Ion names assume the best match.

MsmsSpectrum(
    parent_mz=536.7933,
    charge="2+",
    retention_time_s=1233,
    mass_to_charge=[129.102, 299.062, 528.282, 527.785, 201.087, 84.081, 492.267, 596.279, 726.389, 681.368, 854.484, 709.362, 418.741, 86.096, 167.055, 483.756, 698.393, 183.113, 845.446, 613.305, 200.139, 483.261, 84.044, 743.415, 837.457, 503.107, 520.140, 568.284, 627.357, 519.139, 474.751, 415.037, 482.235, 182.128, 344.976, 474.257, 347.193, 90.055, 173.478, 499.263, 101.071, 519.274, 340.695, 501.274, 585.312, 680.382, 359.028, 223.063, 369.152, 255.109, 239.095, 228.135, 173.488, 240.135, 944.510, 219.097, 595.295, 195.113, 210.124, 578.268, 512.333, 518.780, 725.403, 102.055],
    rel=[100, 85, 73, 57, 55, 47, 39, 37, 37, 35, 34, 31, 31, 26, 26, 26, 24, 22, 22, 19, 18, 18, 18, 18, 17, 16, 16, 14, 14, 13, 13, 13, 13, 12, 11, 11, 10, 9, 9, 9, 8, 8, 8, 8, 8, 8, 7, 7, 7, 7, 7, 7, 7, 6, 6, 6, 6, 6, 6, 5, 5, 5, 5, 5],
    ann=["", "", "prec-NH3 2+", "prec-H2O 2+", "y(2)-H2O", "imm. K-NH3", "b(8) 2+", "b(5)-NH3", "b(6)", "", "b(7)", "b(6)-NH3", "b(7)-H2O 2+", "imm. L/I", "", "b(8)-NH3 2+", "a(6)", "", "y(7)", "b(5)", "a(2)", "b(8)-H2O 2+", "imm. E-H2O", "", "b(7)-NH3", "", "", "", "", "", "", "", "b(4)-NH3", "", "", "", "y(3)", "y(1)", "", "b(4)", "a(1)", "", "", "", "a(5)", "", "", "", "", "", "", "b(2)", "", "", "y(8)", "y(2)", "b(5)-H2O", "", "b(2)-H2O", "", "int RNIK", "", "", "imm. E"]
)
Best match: QVDRNIKEA
Posterior probability: 99%
Alternatives: none
PTMs: none
Theoretical neutral mass: 1071.5673 Da
Share of listed intensity explained: 58%
Bond coverage: 7 of 8
From protein: Non-POU domain-containing octamer-binding protein (NONO, Q15233)
Residues: 284-292
Species: Homo sapiens
Neutral mass: 1071.572 Da
Residues whose order the peaks leave open: D3-R4

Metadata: Organism(s): Homo sapiens. Experimental condition: run type: fraction series; strain: SK-N-MC expressing HLA-A*02:01; material: cells; health: Ewing sarcoma; treatment: interferon gamma; dose: 100 IU/mL; time: 24 h; extract: HLA class I peptides (bb7.2 immunoprecipitation); fraction: 7. The analysis was done without digesting the sample with a protease. Instrument = Orbitrap Fusion; fragmentation = HCD.